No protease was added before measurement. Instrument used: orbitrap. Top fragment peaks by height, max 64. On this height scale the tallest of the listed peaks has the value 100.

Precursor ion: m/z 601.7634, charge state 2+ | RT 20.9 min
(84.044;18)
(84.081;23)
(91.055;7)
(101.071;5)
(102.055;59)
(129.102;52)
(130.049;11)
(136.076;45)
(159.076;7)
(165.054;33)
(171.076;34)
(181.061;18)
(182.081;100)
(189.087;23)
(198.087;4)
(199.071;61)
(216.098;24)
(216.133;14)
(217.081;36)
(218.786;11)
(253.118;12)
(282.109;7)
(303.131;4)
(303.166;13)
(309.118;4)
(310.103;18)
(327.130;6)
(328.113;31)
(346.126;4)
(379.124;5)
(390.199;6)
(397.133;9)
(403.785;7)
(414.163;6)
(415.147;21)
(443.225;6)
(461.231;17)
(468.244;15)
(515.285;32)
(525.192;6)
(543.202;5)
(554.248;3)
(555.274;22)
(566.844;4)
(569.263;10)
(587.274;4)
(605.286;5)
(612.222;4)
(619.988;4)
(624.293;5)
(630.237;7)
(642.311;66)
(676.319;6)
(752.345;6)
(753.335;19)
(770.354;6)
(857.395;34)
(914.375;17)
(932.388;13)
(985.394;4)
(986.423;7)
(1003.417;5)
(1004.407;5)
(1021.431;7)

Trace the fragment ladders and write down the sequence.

The precursor appears at m/z 601.7634 with charge 2+; its neutral mass is 1201.512 Da.

From the C-terminus, the y series, with water plus one proton (19.018) as its origin:
y1 182.081: +163.063 = Y
y2 253.118: +71.037 = A
y4 468.244: +215.126 = perhaps K + S (order unknown)
y5 555.274: +87.030 = S
y6 642.311: +87.037 = S
y7 770.354: +128.043 = Q
y8 857.395: +87.041 = S
y9 986.423: +129.028 = E
Remaining mass between the last y ion and MH+: 216.10 = perhaps C + L/I (order unknown)

b ions: N-terminus first, starting mass one proton (1.007):
b2 217.081: +216.074 = perhaps C + L/I, or D + T, or E + S (order unknown)
b3 346.126: +129.045 = E
b ion 1021.431: +675.305 = residues not identified by this step
From the end of the b ladder to the whole peptide (MH+, less water): 163.08 = Y

That gives <216.074>ESQSS<215.126>AY; these steps do not settle the rest.

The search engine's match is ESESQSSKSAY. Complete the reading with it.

ES accounts for the 216.074 gap (calc. 216.075).
KS accounts for the 215.126 gap (calc. 215.127).
The peptide's calculated mass is 1201.510 Da.

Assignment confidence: 0.99
Peak identities:
y1 +Y 182.081
y2 +A 253.118
y4 +KS 468.244
y5 +S 555.274
y6 +S 642.311
y7 +Q 770.354
y8 +S 857.395
y9 +E 986.423
b2 +ES 217.081
b3 +E 346.126
b10 1021.431
y6-18 624.293
y7-18 752.345
y7-17 753.335
b2-18 199.071
b3-18 328.113
b4-18 415.147
b5-18 543.202
b6-18 630.237
b9-18 932.388
b10-18 1003.417
b10-17 1004.407
a1 102.055
a2 189.087
int SA 159.076
int SQ-18 198.087
int SQ 216.098
int SK 216.133
int SQS 303.131
int SSK 303.166
int SSKS 390.199
imm E-18 84.044
imm K-17 84.081
imm Q 101.071
imm Y 136.076